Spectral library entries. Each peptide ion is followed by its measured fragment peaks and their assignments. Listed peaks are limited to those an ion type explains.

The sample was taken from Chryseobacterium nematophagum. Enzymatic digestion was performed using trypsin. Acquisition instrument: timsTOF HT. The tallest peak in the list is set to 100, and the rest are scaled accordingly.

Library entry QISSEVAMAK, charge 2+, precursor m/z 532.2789
m/z=935.485 relInt=8 ion=y9
m/z=899.430 relInt=9 ion=b9-H2O
m/z=828.395 relInt=7 ion=b8-H2O
m/z=822.403 relInt=100 ion=y8
m/z=804.396 relInt=4 ion=y8-H2O
m/z=735.365 relInt=30 ion=y7
m/z=717.367 relInt=4 ion=y7-H2O
m/z=697.346 relInt=27 ion=b7-H2O
m/z=648.337 relInt=18 ion=y6
m/z=630.326 relInt=8 ion=y6-H2O
m/z=626.316 relInt=17 ion=b6-H2O
m/z=545.259 relInt=3 ion=b5
m/z=528.229 relInt=5 ion=b5-NH3
m/z=527.249 relInt=8 ion=b5-H2O
m/z=519.294 relInt=28 ion=y5
m/z=420.229 relInt=26 ion=y4
m/z=349.192 relInt=7 ion=y3
m/z=316.151 relInt=6 ion=SEV internal
m/z=311.171 relInt=2 ion=b3-H2O
m/z=304.112 relInt=5 ion=SSE internal
m/z=225.125 relInt=2 ion=b2-NH3
m/z=218.150 relInt=2 ion=y2
Estimated probability: 0.99

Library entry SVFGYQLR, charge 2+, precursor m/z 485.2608
m/z=783.418 relInt=100 ion=y6
m/z=766.391 relInt=3 ion=y6-NH3
m/z=636.349 relInt=93 ion=y5
m/z=619.326 relInt=2 ion=y5-NH3
m/z=579.325 relInt=17 ion=y4
m/z=416.264 relInt=6 ion=y3
m/z=399.231 relInt=3 ion=y3-NH3
m/z=271.175 relInt=3 ion=y2-NH3
Estimated probability: 0.98

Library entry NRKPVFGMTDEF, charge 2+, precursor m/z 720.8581
m/z=1440.698 relInt=100 ion=p
m/z=1275.618 relInt=14 ion=b11
m/z=1257.615 relInt=2 ion=b11-H2O
m/z=1146.572 relInt=17 ion=b10
m/z=1129.552 relInt=2 ion=b10-NH3
m/z=1042.460 relInt=2 ion=y9
m/z=1031.544 relInt=5 ion=b9
m/z=1013.533 relInt=2 ion=b9-H2O
m/z=930.498 relInt=4 ion=b8
m/z=846.331 relInt=2 ion=y7
m/z=799.465 relInt=2 ion=b7
m/z=742.435 relInt=7 ion=b6
m/z=714.442 relInt=2 ion=a6
m/z=711.845 relInt=2 ion=p-H2O 2+
m/z=699.260 relInt=1 ion=y6
m/z=642.247 relInt=1 ion=y5
m/z=595.367 relInt=5 ion=b5
m/z=567.373 relInt=2 ion=a5
m/z=399.246 relInt=4 ion=b3
Estimated probability: 0.99

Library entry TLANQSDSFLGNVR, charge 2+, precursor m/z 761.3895
m/z=1420.713 relInt=8 ion=y13
m/z=1307.639 relInt=68 ion=y12
m/z=1237.600 relInt=42 ion=y11 M+1
m/z=1236.598 relInt=41 ion=y11
m/z=1219.583 relInt=16 ion=y11-NH3
m/z=1122.552 relInt=36 ion=y10
m/z=1104.543 relInt=25 ion=y10-H2O
m/z=994.498 relInt=100 ion=y9
m/z=907.462 relInt=52 ion=y8
m/z=890.437 relInt=6 ion=y8-NH3
m/z=792.435 relInt=41 ion=y7
m/z=752.878 relInt=20 ion=p-NH3 2+
m/z=752.383 relInt=10 ion=p-H2O 2+
m/z=705.406 relInt=28 ion=y6
m/z=645.808 relInt=7 ion=y12-NH3 2+
m/z=618.807 relInt=10 ion=y11 2+
m/z=558.338 relInt=49 ion=y5
m/z=528.274 relInt=7 ion=b5
m/z=510.261 relInt=7 ion=b5-H2O
m/z=445.251 relInt=44 ion=y4
m/z=388.235 relInt=8 ion=y3
m/z=286.176 relInt=8 ion=b3
Estimated probability: 0.99

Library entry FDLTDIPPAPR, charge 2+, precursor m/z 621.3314
m/z=979.549 relInt=3 ion=y9
m/z=866.477 relInt=21 ion=y8
m/z=765.425 relInt=27 ion=y7
m/z=705.349 relInt=7 ion=b6
m/z=677.354 relInt=6 ion=a6
m/z=650.400 relInt=21 ion=y6
m/z=592.263 relInt=10 ion=b5
m/z=574.244 relInt=4 ion=b5-H2O
m/z=537.316 relInt=100 ion=y5
m/z=520.284 relInt=6 ion=y5-NH3
m/z=477.235 relInt=7 ion=b4
m/z=449.239 relInt=3 ion=a4
m/z=440.264 relInt=5 ion=y4
m/z=376.185 relInt=5 ion=b3
m/z=330.165 relInt=3 ion=DLT internal
m/z=263.102 relInt=4 ion=b2
Estimated probability: 0.99